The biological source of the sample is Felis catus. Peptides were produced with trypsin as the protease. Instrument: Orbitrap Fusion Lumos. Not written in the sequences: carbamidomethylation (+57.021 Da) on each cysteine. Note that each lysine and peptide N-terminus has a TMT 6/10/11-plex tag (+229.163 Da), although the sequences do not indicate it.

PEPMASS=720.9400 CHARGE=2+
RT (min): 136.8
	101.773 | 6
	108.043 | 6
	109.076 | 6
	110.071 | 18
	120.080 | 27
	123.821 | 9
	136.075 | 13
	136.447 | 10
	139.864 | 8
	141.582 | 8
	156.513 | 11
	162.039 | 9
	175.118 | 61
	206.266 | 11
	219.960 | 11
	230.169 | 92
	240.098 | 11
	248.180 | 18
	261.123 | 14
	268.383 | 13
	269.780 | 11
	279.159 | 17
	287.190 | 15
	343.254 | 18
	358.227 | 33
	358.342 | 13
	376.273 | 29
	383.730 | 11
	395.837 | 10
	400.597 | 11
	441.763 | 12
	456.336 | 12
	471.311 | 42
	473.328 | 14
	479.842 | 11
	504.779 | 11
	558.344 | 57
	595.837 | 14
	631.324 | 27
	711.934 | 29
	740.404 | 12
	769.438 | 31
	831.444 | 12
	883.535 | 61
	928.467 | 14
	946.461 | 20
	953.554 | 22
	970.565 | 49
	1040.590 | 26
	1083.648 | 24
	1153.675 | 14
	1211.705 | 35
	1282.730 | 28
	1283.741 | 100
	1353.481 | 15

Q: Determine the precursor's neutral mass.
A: Computed: 1439.865 Da. Method: (m/z − 1.00728) × 2.

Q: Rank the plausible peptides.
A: GALSPGGLASLLR
How sure: 99%
Alternative assignments: none

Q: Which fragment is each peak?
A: [(230.169, "cleaved tag"), (175.118, "y1"), (883.535, "y9"), (558.344, "b4"), (970.565, "y10"), (471.311, "b3"), (358.227, "b2"), (769.438, "b7"), (711.934, "p-H2O^2+"), (1040.590, "b10"), (1083.648, "y11"), (953.554, "b9"), (287.190, "b1"), (1153.675, "b11")]

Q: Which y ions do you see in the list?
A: y1, y9, y10 and y11.